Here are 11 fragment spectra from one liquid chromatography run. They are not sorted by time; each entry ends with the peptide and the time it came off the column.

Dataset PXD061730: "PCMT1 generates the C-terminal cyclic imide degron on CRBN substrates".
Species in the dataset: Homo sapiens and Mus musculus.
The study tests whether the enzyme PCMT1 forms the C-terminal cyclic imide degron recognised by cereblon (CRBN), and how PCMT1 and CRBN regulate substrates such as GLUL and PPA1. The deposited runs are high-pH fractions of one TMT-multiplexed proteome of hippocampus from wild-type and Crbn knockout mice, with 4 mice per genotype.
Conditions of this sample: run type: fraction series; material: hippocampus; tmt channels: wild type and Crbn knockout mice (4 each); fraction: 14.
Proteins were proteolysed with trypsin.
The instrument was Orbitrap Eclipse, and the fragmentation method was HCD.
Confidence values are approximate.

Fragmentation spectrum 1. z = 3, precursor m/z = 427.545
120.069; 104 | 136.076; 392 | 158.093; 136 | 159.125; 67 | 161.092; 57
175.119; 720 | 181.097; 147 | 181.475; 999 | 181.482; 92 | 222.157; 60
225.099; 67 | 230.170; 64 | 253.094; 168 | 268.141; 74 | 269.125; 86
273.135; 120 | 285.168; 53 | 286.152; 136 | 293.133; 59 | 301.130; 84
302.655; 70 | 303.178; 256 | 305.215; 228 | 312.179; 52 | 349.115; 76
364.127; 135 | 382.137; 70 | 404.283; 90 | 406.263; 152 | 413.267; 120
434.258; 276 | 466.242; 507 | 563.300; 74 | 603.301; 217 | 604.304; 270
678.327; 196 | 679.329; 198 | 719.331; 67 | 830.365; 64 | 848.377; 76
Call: [TMTpro]-EEDHYQR
Confidence in the match: 0.99
Not ruled out: none close
Peak annotations:
120.069; 104 = unassigned | 136.076; 392 = imm(Y) | 158.093; 136 = y1-17 | 159.125; 67 = unassigned | 161.092; 57 = unassigned
175.119; 720 = y1 | 181.097; 147 = unassigned | 181.475; 999 = unassigned | 181.482; 92 = unassigned | 222.157; 60 = unassigned
225.099; 67 = internal-DH-28 | 230.170; 64 = unassigned | 253.094; 168 = internal-DH | 268.141; 74 = unassigned | 269.125; 86 = unassigned
273.135; 120 = internal-HY-28 | 285.168; 53 = y2-18 | 286.152; 136 = y2-17 | 293.133; 59 = unassigned | 301.130; 84 = internal-HY
302.655; 70 = unassigned | 303.178; 256 = y2 | 305.215; 228 = tag ion | 312.179; 52 = unassigned | 349.115; 76 = unassigned
364.127; 135 = internal-EDH-18 | 382.137; 70 = internal-EDH | 404.283; 90 = unassigned | 406.263; 152 = a1 | 413.267; 120 = unassigned
434.258; 276 = b1 | 466.242; 507 = y3 | 563.300; 74 = b2 | 603.301; 217 = y4 | 604.304; 270 = unassigned
678.327; 196 = b3 | 679.329; 198 = unassigned | 719.331; 67 = unassigned | 830.365; 64 = unassigned | 848.377; 76 = unassigned
Eluted at 34.3 min

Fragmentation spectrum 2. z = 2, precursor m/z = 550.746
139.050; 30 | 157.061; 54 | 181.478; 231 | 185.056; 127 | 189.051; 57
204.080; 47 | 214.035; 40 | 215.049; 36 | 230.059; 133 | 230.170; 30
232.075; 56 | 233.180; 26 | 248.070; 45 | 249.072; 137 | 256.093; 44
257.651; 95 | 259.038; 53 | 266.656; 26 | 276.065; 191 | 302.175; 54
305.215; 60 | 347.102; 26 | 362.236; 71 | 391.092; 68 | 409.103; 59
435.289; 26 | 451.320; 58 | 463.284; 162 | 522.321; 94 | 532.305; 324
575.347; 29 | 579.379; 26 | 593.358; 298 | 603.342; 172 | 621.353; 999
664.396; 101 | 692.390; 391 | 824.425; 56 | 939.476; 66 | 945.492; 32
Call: [TMTpro]-GTSAAC[Carbamidomethyl]DD
Confidence in the match: 0.95
Not ruled out: none close
Peak annotations:
139.050; 30 = unassigned | 157.061; 54 = unassigned | 181.478; 231 = unassigned | 185.056; 127 = unassigned | 189.051; 57 = unassigned
204.080; 47 = internal-AC[Carbamidomethyl]-28 | 214.035; 40 = unassigned | 215.049; 36 = unassigned | 230.059; 133 = unassigned | 230.170; 30 = unassigned
232.075; 56 = internal-AC[Carbamidomethyl] | 233.180; 26 = unassigned | 248.070; 45 = internal-C[Carbamidomethyl]D-28 | 249.072; 137 = y2 | 256.093; 44 = unassigned
257.651; 95 = unassigned | 259.038; 53 = unassigned | 266.656; 26 = unassigned | 276.065; 191 = internal-C[Carbamidomethyl]D | 302.175; 54 = unassigned
305.215; 60 = tag ion | 347.102; 26 = internal-AC[Carbamidomethyl]D | 362.236; 71 = b1 | 391.092; 68 = y3-18 | 409.103; 59 = y3
435.289; 26 = a2 | 451.320; 58 = unassigned | 463.284; 162 = b2 | 522.321; 94 = a3 | 532.305; 324 = b3-18
575.347; 29 = unassigned | 579.379; 26 = unassigned | 593.358; 298 = a4 | 603.342; 172 = b4-18 | 621.353; 999 = b4
664.396; 101 = a5 | 692.390; 391 = b5 | 824.425; 56 = unassigned | 939.476; 66 = unassigned | 945.492; 32 = unassigned
Eluted at 33.5 min

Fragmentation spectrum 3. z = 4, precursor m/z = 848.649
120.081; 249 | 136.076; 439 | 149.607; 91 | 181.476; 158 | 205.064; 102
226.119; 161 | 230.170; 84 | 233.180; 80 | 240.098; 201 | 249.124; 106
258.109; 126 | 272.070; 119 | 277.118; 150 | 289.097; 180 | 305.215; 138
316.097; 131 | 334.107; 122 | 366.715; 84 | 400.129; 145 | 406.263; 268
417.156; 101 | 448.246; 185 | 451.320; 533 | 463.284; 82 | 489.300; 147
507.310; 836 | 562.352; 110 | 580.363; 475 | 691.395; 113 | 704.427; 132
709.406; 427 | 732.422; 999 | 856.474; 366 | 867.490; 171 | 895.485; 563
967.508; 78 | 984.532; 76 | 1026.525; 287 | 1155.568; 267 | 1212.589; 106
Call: [TMTpro]-TTPQYMEGM[Oxidation]EQVFEQC[Carbamidomethyl]QQFEEK[TMTpro]
Confidence in the match: 0.99
Not ruled out: none close
Peak annotations:
120.081; 249 = imm(F) | 136.076; 439 = imm(Y) | 149.607; 91 = unassigned | 181.476; 158 = unassigned | 205.064; 102 = internal-GM[Oxidation]
226.119; 161 = internal-PQ | 230.170; 84 = unassigned | 233.180; 80 = unassigned | 240.098; 201 = internal-EQ-18 | 249.124; 106 = internal-FE-28
258.109; 126 = internal-EQ | 272.070; 119 = unassigned | 277.118; 150 = internal-FE | 289.097; 180 = internal-QC[Carbamidomethyl] | 305.215; 138 = tag ion
316.097; 131 = internal-EGM[Oxidation]-18 | 334.107; 122 = internal-EGM[Oxidation] | 366.715; 84 = unassigned | 400.129; 145 = unassigned | 406.263; 268 = b1
417.156; 101 = internal-QC[Carbamidomethyl]Q | 448.246; 185 = unassigned | 451.320; 533 = y1 | 463.284; 82 = unassigned | 489.300; 147 = b2-18
507.310; 836 = b2 | 562.352; 110 = y2-18 | 580.363; 475 = y2 | 691.395; 113 = y3-18 | 704.427; 132 = a4
709.406; 427 = y3 | 732.422; 999 = b4 | 856.474; 366 = y4 | 867.490; 171 = a5 | 895.485; 563 = b5
967.508; 78 = y5-17 | 984.532; 76 = y5 | 1026.525; 287 = b6 | 1155.568; 267 = b7 | 1212.589; 106 = b8
Eluted at 117.9 min

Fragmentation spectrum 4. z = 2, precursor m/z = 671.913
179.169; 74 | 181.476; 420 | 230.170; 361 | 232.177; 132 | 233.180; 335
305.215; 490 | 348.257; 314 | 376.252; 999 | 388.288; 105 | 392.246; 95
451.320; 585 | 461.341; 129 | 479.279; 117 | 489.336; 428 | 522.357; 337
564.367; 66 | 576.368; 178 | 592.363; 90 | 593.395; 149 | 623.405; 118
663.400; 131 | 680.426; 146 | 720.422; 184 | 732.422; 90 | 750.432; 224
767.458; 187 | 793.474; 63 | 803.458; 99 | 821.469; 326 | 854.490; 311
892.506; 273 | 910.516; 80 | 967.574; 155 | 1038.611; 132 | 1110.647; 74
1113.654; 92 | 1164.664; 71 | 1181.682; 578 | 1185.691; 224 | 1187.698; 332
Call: [TMTpro]-AISSSAAK[TMTpro]
Confidence in the match: 0.99
Not ruled out: none close
Peak annotations:
179.169; 74 = unassigned | 181.476; 420 = unassigned | 230.170; 361 = unassigned | 232.177; 132 = unassigned | 233.180; 335 = unassigned
305.215; 490 = tag ion | 348.257; 314 = a1 | 376.252; 999 = b1 | 388.288; 105 = unassigned | 392.246; 95 = unassigned
451.320; 585 = y1 | 461.341; 129 = a2 | 479.279; 117 = unassigned | 489.336; 428 = b2 | 522.357; 337 = y2
564.367; 66 = unassigned | 576.368; 178 = b3 | 592.363; 90 = unassigned | 593.395; 149 = y3 | 623.405; 118 = unassigned
663.400; 131 = b4 | 680.426; 146 = y4 | 720.422; 184 = unassigned | 732.422; 90 = b5-18 | 750.432; 224 = b5
767.458; 187 = y5 | 793.474; 63 = a6 | 803.458; 99 = b6-18 | 821.469; 326 = b6 | 854.490; 311 = y6
892.506; 273 = b7 | 910.516; 80 = unassigned | 967.574; 155 = y7 | 1038.611; 132 = unassigned | 1110.647; 74 = unassigned
1113.654; 92 = unassigned | 1164.664; 71 = unassigned | 1181.682; 578 = unassigned | 1185.691; 224 = unassigned | 1187.698; 332 = unassigned
Eluted at 65.2 min

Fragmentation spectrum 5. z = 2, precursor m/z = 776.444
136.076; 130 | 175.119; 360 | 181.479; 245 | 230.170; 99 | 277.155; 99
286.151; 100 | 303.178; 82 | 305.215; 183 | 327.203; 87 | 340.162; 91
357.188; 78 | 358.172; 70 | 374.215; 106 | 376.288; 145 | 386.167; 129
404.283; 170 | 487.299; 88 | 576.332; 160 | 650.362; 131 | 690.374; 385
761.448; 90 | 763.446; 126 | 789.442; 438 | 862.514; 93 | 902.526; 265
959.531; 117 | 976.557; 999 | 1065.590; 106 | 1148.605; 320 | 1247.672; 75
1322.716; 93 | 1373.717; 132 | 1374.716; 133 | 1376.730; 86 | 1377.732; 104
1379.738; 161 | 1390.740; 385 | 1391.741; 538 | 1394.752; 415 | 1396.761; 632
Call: [TMTpro]-VGDNVLYLAQR
Confidence in the match: 0.99
Not ruled out: none close
Peak annotations:
136.076; 130 = imm(Y) | 175.119; 360 = y1 | 181.479; 245 = unassigned | 230.170; 99 = unassigned | 277.155; 99 = internal-LY
286.151; 100 = y2-17 | 303.178; 82 = y2 | 305.215; 183 = tag ion | 327.203; 87 = internal-NVL | 340.162; 91 = unassigned
357.188; 78 = y3-17 | 358.172; 70 = unassigned | 374.215; 106 = y3 | 376.288; 145 = a1 | 386.167; 129 = internal-GDNV
404.283; 170 = b1 | 487.299; 88 = y4 | 576.332; 160 = b3 | 650.362; 131 = y5 | 690.374; 385 = b4
761.448; 90 = a5 | 763.446; 126 = y6 | 789.442; 438 = b5 | 862.514; 93 = y7 | 902.526; 265 = b6
959.531; 117 = y8-17 | 976.557; 999 = y8 | 1065.590; 106 = b7 | 1148.605; 320 = y10 | 1247.672; 75 = unassigned
1322.716; 93 = unassigned | 1373.717; 132 = unassigned | 1374.716; 133 = unassigned | 1376.730; 86 = unassigned | 1377.732; 104 = unassigned
1379.738; 161 = unassigned | 1390.740; 385 = unassigned | 1391.741; 538 = unassigned | 1394.752; 415 = unassigned | 1396.761; 632 = unassigned
Eluted at 109.3 min

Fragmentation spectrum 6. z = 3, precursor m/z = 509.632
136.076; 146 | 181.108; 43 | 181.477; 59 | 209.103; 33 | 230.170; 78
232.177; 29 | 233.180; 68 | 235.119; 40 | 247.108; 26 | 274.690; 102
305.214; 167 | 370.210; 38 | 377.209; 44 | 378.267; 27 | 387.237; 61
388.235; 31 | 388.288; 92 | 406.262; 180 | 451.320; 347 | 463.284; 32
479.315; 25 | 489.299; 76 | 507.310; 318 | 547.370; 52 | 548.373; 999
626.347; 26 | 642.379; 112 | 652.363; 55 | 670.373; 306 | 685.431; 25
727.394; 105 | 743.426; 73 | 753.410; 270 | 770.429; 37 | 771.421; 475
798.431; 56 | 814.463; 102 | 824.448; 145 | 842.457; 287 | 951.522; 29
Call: [TMTpro]-TTYTAHPK[TMTpro]
Confidence in the match: 0.99
Not ruled out: none close
Peak annotations:
136.076; 146 = imm(Y) | 181.108; 43 = internal-AH-28 | 181.477; 59 = unassigned | 209.103; 33 = internal-AH | 230.170; 78 = unassigned
232.177; 29 = unassigned | 233.180; 68 = unassigned | 235.119; 40 = internal-HP | 247.108; 26 = unassigned | 274.690; 102 = y2^2+
305.214; 167 = tag ion | 370.210; 38 = unassigned | 377.209; 44 = unassigned | 378.267; 27 = a1 | 387.237; 61 = unassigned
388.235; 31 = unassigned | 388.288; 92 = unassigned | 406.262; 180 = b1 | 451.320; 347 = y1 | 463.284; 32 = unassigned
479.315; 25 = a2 | 489.299; 76 = b2-18 | 507.310; 318 = b2 | 547.370; 52 = unassigned | 548.373; 999 = y2
626.347; 26 = unassigned | 642.379; 112 = a3 | 652.363; 55 = b3-18 | 670.373; 306 = b3 | 685.431; 25 = y3
727.394; 105 = unassigned | 743.426; 73 = a4 | 753.410; 270 = b4-18 | 770.429; 37 = unassigned | 771.421; 475 = b4
798.431; 56 = unassigned | 814.463; 102 = a5 | 824.448; 145 = b5-18 | 842.457; 287 = b5 | 951.522; 29 = unassigned
Eluted at 61.5 min

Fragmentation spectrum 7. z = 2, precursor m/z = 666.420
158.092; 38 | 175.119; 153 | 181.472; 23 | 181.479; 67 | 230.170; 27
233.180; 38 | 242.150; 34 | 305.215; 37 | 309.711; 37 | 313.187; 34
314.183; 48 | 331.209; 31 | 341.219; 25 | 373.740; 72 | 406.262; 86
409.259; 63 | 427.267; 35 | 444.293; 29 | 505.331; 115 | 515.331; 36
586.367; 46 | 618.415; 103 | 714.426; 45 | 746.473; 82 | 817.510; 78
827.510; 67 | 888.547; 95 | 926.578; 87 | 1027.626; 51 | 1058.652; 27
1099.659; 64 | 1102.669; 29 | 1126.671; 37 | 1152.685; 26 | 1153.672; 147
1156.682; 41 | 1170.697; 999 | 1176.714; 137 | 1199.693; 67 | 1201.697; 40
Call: [TMTpro]-TVLQAALGVR
Confidence in the match: 0.99
Not ruled out: none close
Peak annotations:
158.092; 38 = y1-17 | 175.119; 153 = y1 | 181.472; 23 = unassigned | 181.479; 67 = unassigned | 230.170; 27 = unassigned
233.180; 38 = unassigned | 242.150; 34 = internal-ALG | 305.215; 37 = tag ion | 309.711; 37 = unassigned | 313.187; 34 = internal-LQA
314.183; 48 = y3-17 | 331.209; 31 = y3 | 341.219; 25 = internal-VLQ | 373.740; 72 = unassigned | 406.262; 86 = b1
409.259; 63 = unassigned | 427.267; 35 = y4-17 | 444.293; 29 = y4 | 505.331; 115 = b2 | 515.331; 36 = y5
586.367; 46 = y6 | 618.415; 103 = b3 | 714.426; 45 = y7 | 746.473; 82 = b4 | 817.510; 78 = b5
827.510; 67 = y8 | 888.547; 95 = b6 | 926.578; 87 = y9 | 1027.626; 51 = unassigned | 1058.652; 27 = b8
1099.659; 64 = unassigned | 1102.669; 29 = unassigned | 1126.671; 37 = unassigned | 1152.685; 26 = unassigned | 1153.672; 147 = unassigned
1156.682; 41 = unassigned | 1170.697; 999 = unassigned | 1176.714; 137 = unassigned | 1199.693; 67 = unassigned | 1201.697; 40 = unassigned
Eluted at 115.2 min

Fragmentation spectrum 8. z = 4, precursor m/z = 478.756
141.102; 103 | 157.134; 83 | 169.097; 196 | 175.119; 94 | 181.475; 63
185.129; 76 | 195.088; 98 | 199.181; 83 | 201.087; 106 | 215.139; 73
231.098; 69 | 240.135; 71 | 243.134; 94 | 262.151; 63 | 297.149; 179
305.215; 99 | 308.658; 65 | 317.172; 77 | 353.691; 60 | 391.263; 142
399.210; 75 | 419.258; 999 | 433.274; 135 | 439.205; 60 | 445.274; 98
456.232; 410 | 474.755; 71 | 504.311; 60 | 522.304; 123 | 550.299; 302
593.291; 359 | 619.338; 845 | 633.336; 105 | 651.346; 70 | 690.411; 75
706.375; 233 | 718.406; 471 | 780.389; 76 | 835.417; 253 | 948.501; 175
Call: [TMTpro]-NMTEALLELHGHSR
Confidence in the match: 0.99
Not ruled out: none close
Peak annotations:
141.102; 103 = unassigned | 157.134; 83 = internal-AL-28 | 169.097; 196 = unassigned | 175.119; 94 = y1 | 181.475; 63 = unassigned
185.129; 76 = internal-AL | 195.088; 98 = internal-HG | 199.181; 83 = unassigned | 201.087; 106 = internal-EA | 215.139; 73 = internal-LE-28
231.098; 69 = internal-TE | 240.135; 71 = unassigned | 243.134; 94 = internal-LE | 262.151; 63 = y2 | 297.149; 179 = y5^2+
305.215; 99 = tag ion | 308.658; 65 = unassigned | 317.172; 77 = unassigned | 353.691; 60 = y6^2+ | 391.263; 142 = a1
399.210; 75 = y3 | 419.258; 999 = b1 | 433.274; 135 = unassigned | 439.205; 60 = y4-17 | 445.274; 98 = unassigned
456.232; 410 = y4 | 474.755; 71 = y8^2+ | 504.311; 60 = unassigned | 522.304; 123 = a2 | 550.299; 302 = b2
593.291; 359 = y5 | 619.338; 845 = unassigned | 633.336; 105 = b3-18 | 651.346; 70 = b3 | 690.411; 75 = unassigned
706.375; 233 = y6 | 718.406; 471 = unassigned | 780.389; 76 = b4 | 835.417; 253 = y7 | 948.501; 175 = y8
Eluted at 107.5 min

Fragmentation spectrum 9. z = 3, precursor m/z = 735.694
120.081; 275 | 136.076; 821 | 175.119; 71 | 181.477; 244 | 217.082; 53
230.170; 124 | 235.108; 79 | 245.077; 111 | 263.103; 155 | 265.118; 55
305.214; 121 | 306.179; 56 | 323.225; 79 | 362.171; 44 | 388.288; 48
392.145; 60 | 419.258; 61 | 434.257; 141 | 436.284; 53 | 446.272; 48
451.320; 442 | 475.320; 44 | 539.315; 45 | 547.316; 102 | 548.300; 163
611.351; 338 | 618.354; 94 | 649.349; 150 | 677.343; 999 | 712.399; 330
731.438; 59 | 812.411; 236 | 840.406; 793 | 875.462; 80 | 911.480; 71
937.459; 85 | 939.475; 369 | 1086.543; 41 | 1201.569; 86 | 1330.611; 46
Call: [TMTpro]-ENEYVFDEYTC[Carbamidomethyl]K[TMTpro]
Confidence in the match: 0.99
Not ruled out: none close
Peak annotations:
120.081; 275 = imm(F) | 136.076; 821 = imm(Y) | 175.119; 71 = unassigned | 181.477; 244 = unassigned | 217.082; 53 = internal-DE-28
230.170; 124 = unassigned | 235.108; 79 = internal-FD-28 | 245.077; 111 = internal-DE | 263.103; 155 = internal-FD | 265.118; 55 = internal-YT
305.214; 121 = tag ion | 306.179; 56 = y2^2+ | 323.225; 79 = unassigned | 362.171; 44 = internal-VFD | 388.288; 48 = unassigned
392.145; 60 = internal-FDE | 419.258; 61 = unassigned | 434.257; 141 = b1 | 436.284; 53 = unassigned | 446.272; 48 = unassigned
451.320; 442 = y1 | 475.320; 44 = unassigned | 539.315; 45 = unassigned | 547.316; 102 = unassigned | 548.300; 163 = b2
611.351; 338 = y2 | 618.354; 94 = unassigned | 649.349; 150 = a3 | 677.343; 999 = b3 | 712.399; 330 = y3
731.438; 59 = unassigned | 812.411; 236 = a4 | 840.406; 793 = b4 | 875.462; 80 = y4 | 911.480; 71 = a5
937.459; 85 = unassigned | 939.475; 369 = b5 | 1086.543; 41 = b6 | 1201.569; 86 = b7 | 1330.611; 46 = b8
Eluted at 108.9 min

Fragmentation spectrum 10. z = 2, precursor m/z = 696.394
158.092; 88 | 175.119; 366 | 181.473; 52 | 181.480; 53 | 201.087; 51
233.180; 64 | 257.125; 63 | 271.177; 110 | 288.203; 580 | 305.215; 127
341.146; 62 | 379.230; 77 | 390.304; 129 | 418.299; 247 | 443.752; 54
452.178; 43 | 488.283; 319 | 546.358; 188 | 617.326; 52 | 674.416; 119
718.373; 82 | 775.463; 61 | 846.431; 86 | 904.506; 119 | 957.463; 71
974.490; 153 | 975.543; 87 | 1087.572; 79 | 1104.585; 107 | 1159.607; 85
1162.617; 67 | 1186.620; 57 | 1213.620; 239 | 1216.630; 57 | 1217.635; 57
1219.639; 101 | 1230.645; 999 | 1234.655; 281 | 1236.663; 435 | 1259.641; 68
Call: [TMTpro]-LQQTEAELR
Confidence in the match: 0.99
Not ruled out: none close
Peak annotations:
158.092; 88 = y1-17 | 175.119; 366 = y1 | 181.473; 52 = unassigned | 181.480; 53 = unassigned | 201.087; 51 = internal-EA
233.180; 64 = unassigned | 257.125; 63 = internal-QQ | 271.177; 110 = y2-17 | 288.203; 580 = y2 | 305.215; 127 = tag ion
341.146; 62 = unassigned | 379.230; 77 = unassigned | 390.304; 129 = a1 | 418.299; 247 = b1 | 443.752; 54 = unassigned
452.178; 43 = unassigned | 488.283; 319 = y4 | 546.358; 188 = b2 | 617.326; 52 = y5 | 674.416; 119 = b3
718.373; 82 = y6 | 775.463; 61 = b4 | 846.431; 86 = y7 | 904.506; 119 = b5 | 957.463; 71 = y8-17
974.490; 153 = y8 | 975.543; 87 = b6 | 1087.572; 79 = unassigned | 1104.585; 107 = b7 | 1159.607; 85 = unassigned
1162.617; 67 = unassigned | 1186.620; 57 = unassigned | 1213.620; 239 = unassigned | 1216.630; 57 = unassigned | 1217.635; 57 = unassigned
1219.639; 101 = unassigned | 1230.645; 999 = unassigned | 1234.655; 281 = unassigned | 1236.663; 435 = unassigned | 1259.641; 68 = unassigned
Eluted at 82.6 min

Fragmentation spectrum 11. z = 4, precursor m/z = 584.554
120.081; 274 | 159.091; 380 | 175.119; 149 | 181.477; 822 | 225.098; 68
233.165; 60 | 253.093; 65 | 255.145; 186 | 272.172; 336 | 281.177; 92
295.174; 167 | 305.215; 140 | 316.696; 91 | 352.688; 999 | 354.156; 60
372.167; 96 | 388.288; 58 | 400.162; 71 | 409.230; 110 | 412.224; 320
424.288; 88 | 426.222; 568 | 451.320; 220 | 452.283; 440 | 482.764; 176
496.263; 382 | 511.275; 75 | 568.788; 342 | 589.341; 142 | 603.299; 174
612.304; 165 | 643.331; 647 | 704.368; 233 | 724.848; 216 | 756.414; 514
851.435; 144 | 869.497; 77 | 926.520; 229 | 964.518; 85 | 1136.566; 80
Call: [TMTpro]-FHDFLGDSWGILFSHPR
Confidence in the match: 0.99
Not ruled out: none close
Peak annotations:
120.081; 274 = imm(F) | 159.091; 380 = imm(W) | 175.119; 149 = y1 | 181.477; 822 = unassigned | 225.098; 68 = internal-SH
233.165; 60 = unassigned | 253.093; 65 = internal-HD | 255.145; 186 = y2-17 | 272.172; 336 = y2 | 281.177; 92 = unassigned
295.174; 167 = b2^2+ | 305.215; 140 = tag ion | 316.696; 91 = unassigned | 352.688; 999 = b3^2+ | 354.156; 60 = internal-FSH-18
372.167; 96 = internal-FSH | 388.288; 58 = unassigned | 400.162; 71 = internal-HDF | 409.230; 110 = y3 | 412.224; 320 = unassigned
424.288; 88 = a1 | 426.222; 568 = b4^2+ | 451.320; 220 = unassigned | 452.283; 440 = b1 | 482.764; 176 = b5^2+
496.263; 382 = y4 | 511.275; 75 = b6^2+ | 568.788; 342 = b7^2+ | 589.341; 142 = b2 | 603.299; 174 = b8-18^2+
612.304; 165 = b8^2+ | 643.331; 647 = y5 | 704.368; 233 = b3 | 724.848; 216 = b10-18^2+ | 756.414; 514 = y6
851.435; 144 = b4 | 869.497; 77 = y7 | 926.520; 229 = y8 | 964.518; 85 = b5 | 1136.566; 80 = b7
Eluted at 166.5 min